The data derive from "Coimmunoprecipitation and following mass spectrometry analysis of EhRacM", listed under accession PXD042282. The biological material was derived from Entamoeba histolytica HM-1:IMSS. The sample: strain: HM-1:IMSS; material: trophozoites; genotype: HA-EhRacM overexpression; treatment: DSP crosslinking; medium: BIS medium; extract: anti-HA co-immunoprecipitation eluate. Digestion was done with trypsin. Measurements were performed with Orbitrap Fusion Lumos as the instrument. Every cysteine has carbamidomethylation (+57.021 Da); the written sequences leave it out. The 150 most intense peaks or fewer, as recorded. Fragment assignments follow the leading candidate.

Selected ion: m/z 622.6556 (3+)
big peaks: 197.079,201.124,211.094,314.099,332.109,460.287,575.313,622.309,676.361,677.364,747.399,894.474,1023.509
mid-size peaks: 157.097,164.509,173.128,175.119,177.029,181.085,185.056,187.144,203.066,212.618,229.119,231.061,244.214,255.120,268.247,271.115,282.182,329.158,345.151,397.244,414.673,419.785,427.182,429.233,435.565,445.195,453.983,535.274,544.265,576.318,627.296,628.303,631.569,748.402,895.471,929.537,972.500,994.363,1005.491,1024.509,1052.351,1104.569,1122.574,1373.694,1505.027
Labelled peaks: y1 +R = 175.119, y4 +SVV = 460.287, y5 +D = 575.313, y6 +T = 676.361, y7 +A = 747.399, y8 +F = 894.474, y9 +E = 1023.509, y10 +V = 1122.574, b2 +DD = 231.061, b3 +T = 332.109, b4 +L = 445.195, b5 +V = 544.265, b9 = 972.500, y9-H2O = 1005.491, y10-H2O = 1104.569, b3-H2O = 314.099, b4-H2O = 427.182, b6-H2O = 627.296, a2 = 203.066, VT-CO internal = 173.128, VT internal = 201.124, VE internal = 229.119, DTLV internal = 429.233, y5 13C = 576.318, b6-H2O 13C = 628.303, y6 13C = 677.364, y7 13C = 748.402, y8 13C = 895.471, y9 13C = 1024.509
ID: DDTLVTVVEFATDSVVR
Estimated confidence: confident
Other possibilities: none found
Modified residues: none
Calculated monoisotopic mass: 1864.9418 Da
Precursor mass error: +1.7 ppm
Share of listed intensity explained: 68%
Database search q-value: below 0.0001
Protein match: Uncharacterized protein (EHI_042130, C4M4G7)
Location: 219-235
Organism: Entamoeba histolytica
Measured neutral mass: 1864.945 Da